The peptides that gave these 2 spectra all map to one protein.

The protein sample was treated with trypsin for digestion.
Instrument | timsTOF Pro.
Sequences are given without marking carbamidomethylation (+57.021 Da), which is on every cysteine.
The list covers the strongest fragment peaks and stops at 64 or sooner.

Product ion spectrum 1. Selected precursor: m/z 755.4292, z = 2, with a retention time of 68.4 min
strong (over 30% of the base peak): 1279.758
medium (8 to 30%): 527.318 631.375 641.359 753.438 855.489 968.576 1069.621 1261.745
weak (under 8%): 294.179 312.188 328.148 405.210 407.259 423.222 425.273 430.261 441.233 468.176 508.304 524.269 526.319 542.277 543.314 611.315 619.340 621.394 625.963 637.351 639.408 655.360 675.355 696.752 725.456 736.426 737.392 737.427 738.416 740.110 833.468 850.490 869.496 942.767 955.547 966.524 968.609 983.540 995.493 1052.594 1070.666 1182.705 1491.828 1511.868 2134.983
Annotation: {"430.26": "y_4", "527.32": "y_5 +P", "641.36": "y_6 +N", "855.49": "y_8 +TL", "968.58": "y_9 +L", "1069.62": "y_10 +T", "1182.71": "y_11 +L", "1279.76": "y_12 +P", "328.15": "b_3 +TEP", "441.23": "b_4 +L", "542.28": "b_5 +T", "655.36": "b_6 +L", "869.50": "b_8 +TL", "983.54": "b_9 +N", "736.43": "y_7-H2O", "1052.59": "y_10-NH3", "1261.75": "y_12-H2O", "631.38": "y_12-H2O 2+", "423.22": "b_4-H2O", "524.27": "b_5-H2O", "637.35": "b_6-H2O", "955.55": "a_9", "294.18": "int(PLT-H2O)", "312.19": "int(PLT)", "425.27": "int(PLTL)", "526.32": "int(PLTLT)", "639.41": "int(PLTLTL)"}
Best match: TEPLTLTLNPPSVK, confident, 99%

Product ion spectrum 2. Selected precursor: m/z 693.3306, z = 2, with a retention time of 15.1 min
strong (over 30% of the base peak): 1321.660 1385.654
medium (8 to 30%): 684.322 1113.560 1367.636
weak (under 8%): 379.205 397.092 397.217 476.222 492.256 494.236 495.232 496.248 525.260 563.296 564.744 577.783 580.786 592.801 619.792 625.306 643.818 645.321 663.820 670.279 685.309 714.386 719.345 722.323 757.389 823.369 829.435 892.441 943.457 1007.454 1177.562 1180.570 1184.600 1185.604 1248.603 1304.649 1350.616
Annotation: {"492.26": "y_4", "563.30": "y_5 +A", "892.44": "y_8 +NNT", "1007.45": "y_9 +D", "1177.56": "y_11 +GL", "1248.60": "y_12 +A", "379.21": "b_4", "494.24": "b_5 +D", "722.32": "b_7 +NN", "823.37": "b_8 +T", "714.39": "y_7-CH4SO", "943.46": "y_9-CH4SO", "495.23": "y_9-H2O 2+", "1113.56": "y_11-CH4SO", "1184.60": "y_12-CH4SO", "476.22": "b_5-H2O", "684.32": "precursor-H2O 2+", "1385.65": "precursor"}
Best match: HAGLDNNTALM[+15.9949]GR, confident, 99%

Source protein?
Immunglobulin tau-5 heavy chain constant region (D3WHV5, Salmo salar).

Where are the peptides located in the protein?
TEPLTLTLNPPSVK (196-209), HAGLDNNTALMGR (384-396).

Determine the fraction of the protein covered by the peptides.
That is 27 of 409 residues, so 7%.